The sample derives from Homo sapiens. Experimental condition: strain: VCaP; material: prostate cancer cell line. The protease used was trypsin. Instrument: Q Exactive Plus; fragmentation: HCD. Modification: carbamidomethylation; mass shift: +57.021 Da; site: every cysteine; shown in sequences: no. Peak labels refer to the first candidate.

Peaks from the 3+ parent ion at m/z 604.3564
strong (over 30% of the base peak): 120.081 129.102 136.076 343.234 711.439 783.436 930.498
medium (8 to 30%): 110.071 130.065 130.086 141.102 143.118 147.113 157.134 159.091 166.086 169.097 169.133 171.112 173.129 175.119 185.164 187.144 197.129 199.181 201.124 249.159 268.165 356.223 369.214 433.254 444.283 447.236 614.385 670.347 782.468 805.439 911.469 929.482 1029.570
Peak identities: 147.113 y1, 343.234 y3, 444.283 y4, 614.385 y6, 711.439 y7, 356.223 y7²⁺, 782.468 y8, 670.347 b7, 783.436 b8, 930.498 b9, 1029.570 b10, 129.102 y1-H2O, 130.086 y1-NH3, 169.097 b2-NH3, 143.118 VA-CO internal, 169.133 PV-CO internal, 171.112 VA internal, 173.129 SL-CO internal, 197.129 PV internal, 201.124 SL internal, 268.165 VAP internal, 369.214 PAVT internal, 120.081 immonium F
Top hit: KGSPVNSLFVAPAVTPVK
Chance of being right: 0.99
Molecular formula: C84H139N21O23; Error: +6.7 ppm; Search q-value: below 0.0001; Neutral mass: 1810.047 Da; Order not fixed by the main ion series: K1-S7, A13-V14, P16-V17